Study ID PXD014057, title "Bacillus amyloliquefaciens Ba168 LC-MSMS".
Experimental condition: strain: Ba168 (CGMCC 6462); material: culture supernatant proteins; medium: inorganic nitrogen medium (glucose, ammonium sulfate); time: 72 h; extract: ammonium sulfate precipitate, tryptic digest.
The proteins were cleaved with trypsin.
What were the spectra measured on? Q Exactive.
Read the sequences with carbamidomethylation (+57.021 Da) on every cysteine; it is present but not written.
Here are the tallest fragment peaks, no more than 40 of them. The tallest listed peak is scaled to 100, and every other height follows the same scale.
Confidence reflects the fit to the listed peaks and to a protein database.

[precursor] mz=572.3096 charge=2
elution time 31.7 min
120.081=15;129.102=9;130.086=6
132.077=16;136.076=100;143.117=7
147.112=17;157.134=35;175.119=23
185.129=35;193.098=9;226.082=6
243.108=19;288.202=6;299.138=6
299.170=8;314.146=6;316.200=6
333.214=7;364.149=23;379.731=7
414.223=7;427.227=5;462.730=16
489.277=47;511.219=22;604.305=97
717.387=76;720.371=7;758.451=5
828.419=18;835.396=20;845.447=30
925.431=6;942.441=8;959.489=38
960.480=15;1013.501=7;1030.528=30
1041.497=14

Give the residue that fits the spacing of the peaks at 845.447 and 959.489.
Peak-to-peak difference 114.042; matches asparagine (N), residue mass 114.043.

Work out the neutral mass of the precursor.
Applying (m/z − 1.00728) × 2 yields 1142.605 Da.

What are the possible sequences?
IANQIDSNIR
Assignment confidence: 0.99

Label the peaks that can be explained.
157.134 a2; 175.119 y1; 185.129 b2; 243.108 NQ internal; 288.202 y2; 299.170 b3; 314.146 ANQ internal; 414.223 y7-H2O++; 427.227 b4; 489.277 y4; 604.305 y5; 717.387 y6; 828.419 y7-NH3; 845.447 y7; 959.489 y8; 1013.501 y9-NH3; 1030.528 y9

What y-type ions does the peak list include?
y1, y2, y4, y5, y6, y7, y8 and y9.